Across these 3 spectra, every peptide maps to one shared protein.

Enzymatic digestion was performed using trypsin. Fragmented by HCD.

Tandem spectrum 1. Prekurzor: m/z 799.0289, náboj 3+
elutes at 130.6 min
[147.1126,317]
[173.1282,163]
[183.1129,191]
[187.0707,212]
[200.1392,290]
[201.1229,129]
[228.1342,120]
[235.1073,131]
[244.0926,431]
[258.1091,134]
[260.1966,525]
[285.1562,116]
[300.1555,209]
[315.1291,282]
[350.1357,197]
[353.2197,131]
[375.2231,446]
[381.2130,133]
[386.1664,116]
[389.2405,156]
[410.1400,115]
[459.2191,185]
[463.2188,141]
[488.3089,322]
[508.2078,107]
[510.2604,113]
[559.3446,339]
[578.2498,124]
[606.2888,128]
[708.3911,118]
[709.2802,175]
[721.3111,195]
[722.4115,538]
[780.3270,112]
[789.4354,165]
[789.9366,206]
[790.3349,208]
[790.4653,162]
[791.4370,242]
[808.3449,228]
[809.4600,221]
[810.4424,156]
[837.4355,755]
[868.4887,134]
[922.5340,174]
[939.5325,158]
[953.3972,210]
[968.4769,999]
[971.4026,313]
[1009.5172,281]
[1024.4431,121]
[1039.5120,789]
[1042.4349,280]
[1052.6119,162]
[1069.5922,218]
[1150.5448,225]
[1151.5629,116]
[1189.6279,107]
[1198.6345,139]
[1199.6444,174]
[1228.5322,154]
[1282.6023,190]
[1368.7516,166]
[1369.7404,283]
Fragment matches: 147.1126 = y1, 187.0707 = int(AD), 235.1073 = int(YA), 244.0926 = int(DQ), 258.1091 = int(AAD), 260.1966 = y2, 300.1555 = int(ALD), 315.1291 = int(ADQ), 350.1357 = int(FDS), 375.2231 = y3, 386.1664 = int(AADQ), 410.1400 = int(MDY), 459.2191 = b5, 463.2188 = int(DYAL), 488.3089 = y4, 559.3446 = y5, 606.2888 = b6, 721.3111 = b7, 722.4115 = y6, 790.3349 = b8-H2O, 808.3449 = b8, 837.4355 = y7, 953.3972 = b9-H2O, 968.4769 = y8, 971.4026 = b9, 1024.4431 = b10-H2O, 1039.5120 = y9, 1042.4349 = b10, 1150.5448 = y10-NH3, 1282.6023 = y11
Candidate: VGSSQFDSYAADQAMDYALDLK
Est. probability: 99%
Runners-up: -
Further peaks fit a co-eluting peptide: QVGLEFLTGYVIEK/2 at m/z 798.44, with 228.1342 = b2, 285.1562 = b3, 389.2405 = y3, 708.3911 = y6, 1069.5922 = y9, 1198.6345 = y10

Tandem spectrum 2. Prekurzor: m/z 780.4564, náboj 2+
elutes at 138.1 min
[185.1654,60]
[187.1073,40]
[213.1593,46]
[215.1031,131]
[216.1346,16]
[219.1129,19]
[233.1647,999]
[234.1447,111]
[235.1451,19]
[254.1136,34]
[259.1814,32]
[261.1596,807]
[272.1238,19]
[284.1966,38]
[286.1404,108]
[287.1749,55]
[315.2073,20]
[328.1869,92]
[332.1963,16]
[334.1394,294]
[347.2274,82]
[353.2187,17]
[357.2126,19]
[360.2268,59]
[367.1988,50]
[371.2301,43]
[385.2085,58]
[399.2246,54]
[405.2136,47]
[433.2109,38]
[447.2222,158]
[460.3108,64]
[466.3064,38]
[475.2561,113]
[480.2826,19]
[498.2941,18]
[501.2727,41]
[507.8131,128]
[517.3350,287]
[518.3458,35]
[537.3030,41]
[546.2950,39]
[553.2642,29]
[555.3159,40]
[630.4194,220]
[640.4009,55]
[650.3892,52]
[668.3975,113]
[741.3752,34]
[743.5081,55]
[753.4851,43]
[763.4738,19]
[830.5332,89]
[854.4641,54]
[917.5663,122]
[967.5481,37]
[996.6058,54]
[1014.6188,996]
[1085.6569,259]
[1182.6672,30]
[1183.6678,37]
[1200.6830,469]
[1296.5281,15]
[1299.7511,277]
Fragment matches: 185.1654 = int(LV-CO), 187.1073 = int(VD-CO), 213.1593 = int(LV), 215.1031 = int(VD), 216.1346 = y2-H2O, 233.1647 = a2, 234.1447 = y2, 254.1136 = int(PSS-H2O), 261.1596 = b2, 272.1238 = int(PSS), 284.1966 = int(ILG), 286.1404 = int(VDA), 328.1869 = int(LVD), 347.2274 = y3, 360.2268 = b3, 371.2301 = int(SILG), 385.2085 = int(PSSI), 399.2246 = int(LVDA), 460.3108 = y4, 475.2561 = b4, 498.2941 = int(PSSIL), 507.8131 = y10 2+, 517.3350 = y5, 546.2950 = b5, 555.3159 = int(PSSILG), 630.4194 = y6, 743.5081 = y7, 830.5332 = y8, 917.5663 = y9, 996.6058 = y10-H2O, 1014.6188 = y10, 1085.6569 = y11, 1182.6672 = y12-H2O, 1183.6678 = y12-H2O isotope, 1200.6830 = y12, 1299.7511 = y13
Candidate: FLVDAPSSILGLLSK
Est. probability: 99%
Runners-up: -

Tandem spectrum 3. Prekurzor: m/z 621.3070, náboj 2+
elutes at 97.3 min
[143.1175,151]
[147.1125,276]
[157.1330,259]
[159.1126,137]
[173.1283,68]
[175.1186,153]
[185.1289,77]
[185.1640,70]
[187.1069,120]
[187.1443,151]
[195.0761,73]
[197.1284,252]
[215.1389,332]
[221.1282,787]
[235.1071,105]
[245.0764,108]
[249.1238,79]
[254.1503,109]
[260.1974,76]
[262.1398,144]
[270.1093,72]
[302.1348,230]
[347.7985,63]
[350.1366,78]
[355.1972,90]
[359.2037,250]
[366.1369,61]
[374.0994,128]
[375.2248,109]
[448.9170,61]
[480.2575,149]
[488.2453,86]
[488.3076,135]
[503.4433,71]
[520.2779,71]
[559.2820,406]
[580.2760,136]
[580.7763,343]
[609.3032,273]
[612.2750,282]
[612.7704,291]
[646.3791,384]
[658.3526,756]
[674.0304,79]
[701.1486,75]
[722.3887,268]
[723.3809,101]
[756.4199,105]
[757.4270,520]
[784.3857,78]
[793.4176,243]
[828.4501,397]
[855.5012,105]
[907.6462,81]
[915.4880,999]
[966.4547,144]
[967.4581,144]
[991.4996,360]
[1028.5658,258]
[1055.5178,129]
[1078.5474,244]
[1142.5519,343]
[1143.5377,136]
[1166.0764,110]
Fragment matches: 147.1125 = y1, 159.1126 = a2, 187.1069 = b2, 262.1398 = y2, 302.1348 = b3, 375.2248 = y3, 488.3076 = y4, 646.3791 = y6, 793.4176 = y7, 1055.5178 = y9, 1078.5474 = y10-CH4SO, 1142.5519 = y10
Candidate: VSDFM[Oxidation]SALLDK
Est. probability: 99%
Runners-up: -
Further peaks fit a co-eluting peptide: LTLSAVVAESPR/2 at m/z 621.86, with 175.1186 = y1, 215.1389 = b2, 359.2037 = y3, 488.2453 = y4, 559.2820 = y5, 658.3526 = y6, 915.4880 = y9

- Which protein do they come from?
  Schlafen group 3-like DNA/RNA helicase domain-containing protein (Bd2676, Q6MJU2, Bdellovibrio bacteriovorus).

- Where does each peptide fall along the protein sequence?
  FLVDAPSSILGLLSK (13-27), VGSSQFDSYAADQAMDYALDLK (89-110), VSDFMSALLDK (458-468).

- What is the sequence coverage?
  Together they cover 48 out of 652 residues (7%).